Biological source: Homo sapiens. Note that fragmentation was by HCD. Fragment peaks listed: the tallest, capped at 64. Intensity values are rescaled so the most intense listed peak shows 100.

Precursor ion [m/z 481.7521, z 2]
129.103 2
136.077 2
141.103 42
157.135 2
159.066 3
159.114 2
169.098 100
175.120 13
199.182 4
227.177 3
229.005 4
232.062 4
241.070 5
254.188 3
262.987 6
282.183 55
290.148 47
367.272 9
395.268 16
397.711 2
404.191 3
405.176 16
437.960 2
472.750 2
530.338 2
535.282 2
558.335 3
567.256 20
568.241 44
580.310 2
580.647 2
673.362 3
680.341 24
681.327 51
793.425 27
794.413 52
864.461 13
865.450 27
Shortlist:
#1 PAILYN[+0.9840]DR - 99%
Molecular formula: C43H67N11O14; Monoisotopic mass: 961.4869 Da; Precursor mass error: +2.9 ppm; Matched intensity: 80%; Organism: Homo sapiens; Neutral mass: 961.490 Da
Peak assignments:
175.120 → y1
290.148 → y2
405.176 → y3
568.241 → y4
681.327 → y5
794.413 → y6
397.711 → y6++
865.450 → y7
169.098 → b2
282.183 → b3
395.268 → b4
558.335 → b5
673.362 → b6
141.103 → a2
254.188 → a3
367.272 → a4
530.338 → a5
472.750 → p-H2O++
199.182 → IL-CO internal
227.177 → IL internal
136.077 → imm Y